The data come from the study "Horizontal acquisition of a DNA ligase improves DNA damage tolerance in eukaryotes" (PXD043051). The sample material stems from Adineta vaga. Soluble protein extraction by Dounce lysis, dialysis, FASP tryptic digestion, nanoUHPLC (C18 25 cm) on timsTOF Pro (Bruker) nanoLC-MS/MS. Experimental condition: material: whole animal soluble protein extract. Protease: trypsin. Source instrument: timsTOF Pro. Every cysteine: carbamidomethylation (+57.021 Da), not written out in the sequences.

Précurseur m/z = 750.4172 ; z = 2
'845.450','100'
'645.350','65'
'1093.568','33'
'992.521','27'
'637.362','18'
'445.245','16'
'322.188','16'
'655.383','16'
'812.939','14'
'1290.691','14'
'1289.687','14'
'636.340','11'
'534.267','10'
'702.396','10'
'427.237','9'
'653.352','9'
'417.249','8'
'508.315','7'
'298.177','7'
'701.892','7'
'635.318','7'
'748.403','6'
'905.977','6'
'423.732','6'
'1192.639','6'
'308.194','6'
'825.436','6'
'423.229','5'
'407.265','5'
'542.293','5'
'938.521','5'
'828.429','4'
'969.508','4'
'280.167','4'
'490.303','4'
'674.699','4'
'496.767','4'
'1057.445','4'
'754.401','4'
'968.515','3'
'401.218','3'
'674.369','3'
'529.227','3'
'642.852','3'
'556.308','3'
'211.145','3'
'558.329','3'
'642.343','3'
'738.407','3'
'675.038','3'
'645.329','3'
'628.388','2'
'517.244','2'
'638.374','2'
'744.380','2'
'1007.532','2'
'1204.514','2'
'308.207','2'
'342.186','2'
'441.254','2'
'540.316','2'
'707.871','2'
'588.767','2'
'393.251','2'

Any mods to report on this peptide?
None.

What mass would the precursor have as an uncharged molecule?
Subtract 1.00728 from the m/z and multiply the result by 2: 1498.820 Da.

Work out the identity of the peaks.
211.145: b2, 280.167: int(PVT-H2O), 298.177: int(PVT), 308.194: b3, 322.188: y2, 407.265: b4, 423.229: y7^2+, 445.245: int(PVTF), 490.303: b5-H2O, 496.767: y8^2+, 508.315: b5, 517.244: y4-NH3, 534.267: y4, 635.318: y5, 636.340: y11-H2O^2+, 637.362: b6-H2O, 645.350: y11^2+, 655.383: b6, 701.892: y12^2+, 702.396: y12^2+ iso1, 748.403: y6, 828.429: y7-NH3, 845.450: y7, 992.521: y8, 1093.568: y9, 1192.639: y10, 1289.687: y11, 1290.691: y11 iso1

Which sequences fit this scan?
PLPVTFPITPDFR (confidence 99%)

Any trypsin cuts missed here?
Missed sites: 0.